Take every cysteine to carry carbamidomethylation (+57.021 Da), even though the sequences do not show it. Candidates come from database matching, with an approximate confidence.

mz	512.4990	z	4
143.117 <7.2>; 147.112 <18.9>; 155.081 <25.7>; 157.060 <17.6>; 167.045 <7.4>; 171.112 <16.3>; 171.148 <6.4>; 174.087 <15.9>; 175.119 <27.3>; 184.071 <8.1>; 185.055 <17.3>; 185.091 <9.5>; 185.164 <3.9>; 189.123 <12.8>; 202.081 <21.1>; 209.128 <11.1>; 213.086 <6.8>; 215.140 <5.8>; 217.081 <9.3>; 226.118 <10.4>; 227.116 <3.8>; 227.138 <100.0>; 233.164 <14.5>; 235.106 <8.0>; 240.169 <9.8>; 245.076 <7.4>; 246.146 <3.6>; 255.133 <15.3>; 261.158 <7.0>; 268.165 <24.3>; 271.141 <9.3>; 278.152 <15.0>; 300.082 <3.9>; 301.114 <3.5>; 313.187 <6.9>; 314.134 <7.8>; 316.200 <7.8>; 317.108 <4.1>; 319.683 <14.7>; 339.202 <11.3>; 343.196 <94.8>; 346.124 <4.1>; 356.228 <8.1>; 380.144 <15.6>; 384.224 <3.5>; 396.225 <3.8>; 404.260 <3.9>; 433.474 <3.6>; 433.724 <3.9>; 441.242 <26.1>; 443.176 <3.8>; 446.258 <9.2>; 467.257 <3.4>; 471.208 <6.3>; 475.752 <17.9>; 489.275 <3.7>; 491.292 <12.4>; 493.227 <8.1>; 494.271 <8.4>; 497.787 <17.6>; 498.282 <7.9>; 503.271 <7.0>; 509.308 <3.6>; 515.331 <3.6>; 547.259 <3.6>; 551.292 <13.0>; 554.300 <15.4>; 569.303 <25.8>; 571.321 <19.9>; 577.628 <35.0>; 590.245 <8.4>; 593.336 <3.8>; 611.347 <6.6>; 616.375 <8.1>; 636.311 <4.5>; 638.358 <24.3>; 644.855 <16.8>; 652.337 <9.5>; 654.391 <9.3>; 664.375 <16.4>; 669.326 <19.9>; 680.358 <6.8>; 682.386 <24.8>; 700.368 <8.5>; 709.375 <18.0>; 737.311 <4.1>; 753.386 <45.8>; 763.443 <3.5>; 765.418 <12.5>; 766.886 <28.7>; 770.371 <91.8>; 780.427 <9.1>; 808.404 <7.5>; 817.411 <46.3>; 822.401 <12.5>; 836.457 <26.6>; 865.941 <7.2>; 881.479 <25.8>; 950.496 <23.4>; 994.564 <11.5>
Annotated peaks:
- 175.119: y_1
- 404.260: y_3
- 491.292: y_4
- 638.358: y_5
- 319.683: y_5++
- 753.386: y_6
- 881.479: y_7
- 441.242: y_7++
- 994.564: y_8
- 497.787: y_8++
- 571.321: y_9++
- 644.855: y_10++
- 709.375: y_11++
- 766.886: y_12++
- 817.411: y_13++
- 865.941: y_14++
- 577.628: y_14+++
- 433.474: y_14++++
- 202.081: b_2
- 317.108: b_3
- 489.275: y_8-NH3++
- 700.368: y_11-H2O++
- 808.404: y_13-H2O++
- 184.071: b_2-H2O
- 185.055: b_2-NH3
- 300.082: b_3-NH3
- 174.087: a_2
- 314.134: internal-DPT
- 346.124: internal-TDE
- 443.176: internal-PTDE
- 590.245: internal-PTDEF
- 737.311: internal-PTDEFF
- 433.724: y_14++++ isotope
Rank 1: NSDPTDEFFLKDFSTKR (99%)
Mods: none; Error: -1.2 ppm; Share of listed intensity explained: 34%; Cleavages seen: 14 of 16; Source protein: Collagen alpha-3(VI) chain (COL6A3, P12111)

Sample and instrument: organism=Homo sapiens. Sample conditions: material: lung tissue; clinical group: lung adenocarcinoma tumor; method: nanoLC-MS/MS, Q Exactive Plus, data-dependent, label-free. Fragmentation type: HCD.